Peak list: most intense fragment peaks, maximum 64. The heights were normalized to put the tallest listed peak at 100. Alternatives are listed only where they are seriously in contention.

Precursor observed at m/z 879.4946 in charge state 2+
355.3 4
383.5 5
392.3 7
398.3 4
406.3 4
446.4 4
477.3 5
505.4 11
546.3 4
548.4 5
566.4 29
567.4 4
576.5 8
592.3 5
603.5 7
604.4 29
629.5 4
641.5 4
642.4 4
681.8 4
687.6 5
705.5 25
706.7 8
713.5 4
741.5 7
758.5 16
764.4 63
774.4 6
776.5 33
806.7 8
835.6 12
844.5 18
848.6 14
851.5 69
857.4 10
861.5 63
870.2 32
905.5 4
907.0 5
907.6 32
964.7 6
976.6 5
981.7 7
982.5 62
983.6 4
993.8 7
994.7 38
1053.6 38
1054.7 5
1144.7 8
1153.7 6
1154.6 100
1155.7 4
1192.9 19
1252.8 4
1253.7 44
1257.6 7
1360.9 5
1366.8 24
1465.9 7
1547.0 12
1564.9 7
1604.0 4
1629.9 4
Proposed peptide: GK(+8)VVLVTAMSPTPAGEGK(+8)
Certainty: almost certain
Monoisotopic mass: 1756.9728 Da
Matched intensity: 74%
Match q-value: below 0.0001
Source protein: Formate--tetrahydrofolate ligase (fhs, A6QHR5)
Neutral mass: 1756.975 Da
Residues whose order the peaks leave open: G1-K2, P11-T12, P13-A14, G15-E16
Marked peaks:
355.3 4 unknown
383.5 5 unknown
392.3 7 b(4)
398.3 4 y(4)
406.3 4 unknown
446.4 4 unknown
477.3 5 unknown
505.4 11 b(5)
546.3 4 unknown
548.4 5 y(6)-H2O
566.4 29 y(6)
567.4 4 y(6) isotope
576.5 8 a(6)
592.3 5 unknown
603.5 7 unknown
604.4 29 b(6)
629.5 4 unknown
641.5 4 unknown
642.4 4 unknown
681.8 4 unknown
687.6 5 b(7)-H2O
705.5 25 b(7)
706.7 8 unknown
713.5 4 unknown
741.5 7 unknown
758.5 16 b(8)-H2O
764.4 63 y(8)
774.4 6 unknown
776.5 33 b(8)
806.7 8 unknown
835.6 12 unknown
844.5 18 unknown
848.6 14 unknown
851.5 69 y(9)
857.4 10 unknown
861.5 63 unknown
870.2 32 prec-H2O++
905.5 4 unknown
907.0 5 unknown
907.6 32 b(9)
964.7 6 unknown
976.6 5 b(10)-H2O
981.7 7 unknown
982.5 62 y(10)
983.6 4 y(10) isotope
993.8 7 unknown
994.7 38 b(10)
1053.6 38 y(11)
1054.7 5 y(11) isotope
1144.7 8 unknown
1153.7 6 unknown
1154.6 100 y(12)
1155.7 4 y(12) isotope
1192.9 19 b(12)
1252.8 4 unknown
1253.7 44 y(13)
1257.6 7 unknown
1360.9 5 b(14)
1366.8 24 y(14)
1465.9 7 y(15)
1547.0 12 b(16)
1564.9 7 y(16)
1604.0 4 b(17)
1629.9 4 unknown

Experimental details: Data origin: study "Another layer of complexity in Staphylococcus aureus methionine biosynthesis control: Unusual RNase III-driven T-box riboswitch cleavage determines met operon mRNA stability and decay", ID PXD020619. Material from Staphylococcus aureus subsp. aureus str. Newman was analysed. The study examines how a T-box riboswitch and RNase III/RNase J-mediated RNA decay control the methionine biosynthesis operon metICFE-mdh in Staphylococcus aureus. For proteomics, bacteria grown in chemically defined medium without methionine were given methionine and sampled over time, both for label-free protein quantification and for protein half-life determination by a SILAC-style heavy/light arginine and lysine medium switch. Sample conditions: strain: Newman; material: cells; medium: chemically defined medium without methionine; treatment: methionine addition after methionine deprivation; dose: 10 mM methionine. Digestion protease: trypsin. Expect fragment mass errors of up to 0.5 m/z.